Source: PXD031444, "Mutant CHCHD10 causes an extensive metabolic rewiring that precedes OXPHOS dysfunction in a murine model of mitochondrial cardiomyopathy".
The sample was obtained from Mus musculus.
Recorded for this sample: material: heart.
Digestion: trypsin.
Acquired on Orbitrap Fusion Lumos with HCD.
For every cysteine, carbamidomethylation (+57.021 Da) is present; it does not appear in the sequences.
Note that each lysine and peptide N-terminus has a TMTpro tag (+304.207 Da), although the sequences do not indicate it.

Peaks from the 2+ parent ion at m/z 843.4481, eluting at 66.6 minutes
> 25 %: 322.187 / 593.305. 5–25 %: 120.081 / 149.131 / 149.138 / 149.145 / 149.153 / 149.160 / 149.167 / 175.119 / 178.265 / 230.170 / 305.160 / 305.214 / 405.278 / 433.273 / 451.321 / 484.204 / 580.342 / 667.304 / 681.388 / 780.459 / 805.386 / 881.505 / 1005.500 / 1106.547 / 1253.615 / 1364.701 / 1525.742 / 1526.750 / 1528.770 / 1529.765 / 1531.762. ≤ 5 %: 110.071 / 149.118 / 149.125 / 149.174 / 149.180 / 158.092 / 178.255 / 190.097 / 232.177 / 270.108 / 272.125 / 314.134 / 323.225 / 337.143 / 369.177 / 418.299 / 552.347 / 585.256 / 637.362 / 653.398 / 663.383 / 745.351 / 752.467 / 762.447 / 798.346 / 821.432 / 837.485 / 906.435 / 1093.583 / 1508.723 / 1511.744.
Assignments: 120.08 imm. F; 158.09 y1-NH3; 175.12 y1; 270.11 internal PDG; 272.13 internal DGV; 305.16 y2-NH3; 305.21 tag ion; 314.13 internal TPD; 322.19 y2; 369.18 internal PDGV; 405.28 a1; 433.27 b1; 484.20 internal PDGVD; 552.35 a2; 580.34 b2; 593.31 y5; 653.40 a3; 663.38 b3-H2O; 681.39 b3; 752.47 a4; 762.45 b4-H2O; 780.46 b4; 805.39 y7; 881.51 b5; 906.44 y8; 1005.50 y9; 1093.58 b7; 1106.55 y10; 1253.62 y11; 1364.70 b10
Peptide candidates:
  QFTVTPDGVDFR (confidence 99%)
Cleavages seen: 8 of 11 | Taxon: Mus musculus | Cleavage: one end was not made by the enzyme